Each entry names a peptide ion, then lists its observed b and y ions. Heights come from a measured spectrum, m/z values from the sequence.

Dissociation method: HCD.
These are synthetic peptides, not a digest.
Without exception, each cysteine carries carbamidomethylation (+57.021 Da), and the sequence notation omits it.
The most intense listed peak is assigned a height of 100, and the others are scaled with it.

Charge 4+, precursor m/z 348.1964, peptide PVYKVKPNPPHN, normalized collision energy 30
133.061	37	y1
197.128	63	b2
232.616	34	y4 2+
270.120	62	y2
338.164	10	y6 2+
358.229	12	b6 2+
360.192	18	b3
367.172	90	y3
406.755	30	b7 2+
463.777	16	b8 2+
464.225	100	y4
488.287	15	b4
515.793	17	y9 2+
675.321	28	y6
803.416	9	y7

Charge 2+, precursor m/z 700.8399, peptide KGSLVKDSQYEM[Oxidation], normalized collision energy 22
166.053	40	y1
295.096	40	y2
485.308	20	b5
618.317	100	b11 2+
1106.584	20	b10

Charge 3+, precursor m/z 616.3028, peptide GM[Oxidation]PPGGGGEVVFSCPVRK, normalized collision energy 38
147.113	10	y1
205.064	33	b2
250.171	3	y4 2+
303.214	7	y2
330.187	7	y5 2+
373.703	3	y6 2+
402.282	2	y3
447.237	10	y7 2+
456.191	6	b5
496.771	2	y8 2+
499.335	69	y4
659.366	33	y5
696.359	2	y13 2+
724.869	9	y14 2+
746.398	81	y6
773.396	39	y15 2+
821.922	59	y16 2+
893.466	100	y7
992.535	45	y8
1091.603	15	y9
1220.646	2	y10
1277.667	3	y11
1391.710	5	y13
1448.731	14	y14
1545.784	8	y15

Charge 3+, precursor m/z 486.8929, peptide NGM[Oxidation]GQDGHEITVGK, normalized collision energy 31
147.113	21	y1
172.072	10	b2
204.134	47	y2
303.203	13	y3
319.107	8	b3
376.129	2	b4
392.222	5	y7 2+
404.250	24	y4
420.732	24	y8 2+
478.246	25	y9 2+
517.334	16	y5
542.275	7	y10 2+
570.786	100	y11 2+
644.304	12	y12 2+
646.377	14	y6
672.814	15	y13 2+
783.436	1	y7
840.457	8	y8
955.484	11	y9
1140.564	1	y11

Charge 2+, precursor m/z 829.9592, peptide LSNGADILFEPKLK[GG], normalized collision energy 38
201.123	9	b2
261.156	24	y1
315.166	3	b3
372.188	5	b4
374.240	38	y2
443.225	3	b5
502.335	10	y3
551.337	2	y8 2+
558.252	8	b6
599.388	100	y4
643.343	2	b12 2+
671.336	2	b7
728.430	11	y5
875.499	12	y6
988.583	11	y7
1101.667	4	y8
1216.694	4	y9
1344.752	3	y11

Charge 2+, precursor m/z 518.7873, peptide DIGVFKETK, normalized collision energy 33
147.113	7	y1
229.118	28	b2
248.160	18	y2
286.140	32	b3
377.203	6	y3
404.732	31	y7 2+
461.274	13	y8 2+
505.298	17	y4
652.366	37	y5
751.435	6	y6
808.456	100	y7

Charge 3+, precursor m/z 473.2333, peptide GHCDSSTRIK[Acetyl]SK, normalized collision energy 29
147.113	10	y1
178.063	21	b3 2+
195.088	70	b2
234.145	9	y2
355.118	6	b3
404.250	2	y3
451.183	4	b8 2+
470.145	4	b4
474.777	30	y8 2+
517.334	2	y4
532.291	17	y9 2+
592.777	5	b10 2+
612.306	100	y10 2+
636.294	4	b11 2+
861.515	2	y7
948.547	3	y8

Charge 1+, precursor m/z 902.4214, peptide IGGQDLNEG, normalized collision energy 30
171.113	12	b2
228.134	19	b3
319.125	11	y3
356.193	29	b4
471.220	100	b5
547.236	2	y5
584.304	21	b6
698.347	9	b7
827.389	15	b8

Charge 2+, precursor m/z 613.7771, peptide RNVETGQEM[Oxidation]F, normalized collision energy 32
166.086	23	y1
271.151	5	b2
313.122	31	y2
370.220	23	b3
393.199	7	b7 2+
442.164	8	y3
457.720	16	b8 2+
499.262	48	b4
600.310	44	b5
657.331	36	b6
785.390	87	b7
914.433	100	b8
1061.468	11	b9

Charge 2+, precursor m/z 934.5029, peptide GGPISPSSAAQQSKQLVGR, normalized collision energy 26
212.103	9	b3
232.140	20	y2
325.187	9	b4
331.209	5	y3
412.219	29	b5
444.293	8	y4
572.352	16	y5
683.336	4	b8
728.897	92	y14 2+
754.373	5	b9
772.413	77	y15 2+
787.478	9	y7
825.410	6	b10
877.481	41	y17 2+
905.992	5	y18 2+
915.537	9	y8
953.469	5	b11
1043.596	8	y9
1081.527	4	b12
1114.633	10	y10
1185.670	9	y11
1272.702	5	y12
1296.654	4	b14
1359.734	9	y13
1424.713	3	b15
1456.787	100	y14
1543.819	45	y15
1636.865	16	b17
1656.903	4	y16

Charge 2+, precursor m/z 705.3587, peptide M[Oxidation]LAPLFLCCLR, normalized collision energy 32
175.119	2	y1
261.127	42	b2
332.164	35	b3
448.234	2	y3
539.780	8	y8 2+
575.299	2	y9 2+
608.264	6	y4
721.348	8	y5
868.417	16	y6
981.501	6	y7
1078.554	100	y8
1149.591	20	y9
1262.675	2	y10

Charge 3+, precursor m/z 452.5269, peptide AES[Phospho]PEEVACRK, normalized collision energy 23
147.113	2	y1
201.087	38	b2
232.126	1	y3 2+
267.644	4	y4 2+
317.179	11	y5 2+
368.085	13	b3
381.700	3	y6 2+
446.221	12	y7 2+
463.245	5	y3
494.748	77	y8 2+
534.282	13	y4
578.247	100	y9 2+
633.350	3	y5
642.768	12	y10 2+
723.223	8	b6
762.393	4	y6

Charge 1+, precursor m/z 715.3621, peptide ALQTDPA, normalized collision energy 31
185.128	50	b2
187.108	100	y2
302.135	20	y3
313.187	68	b3
414.235	16	b4
529.262	18	b5
531.241	4	y5
626.314	3	b6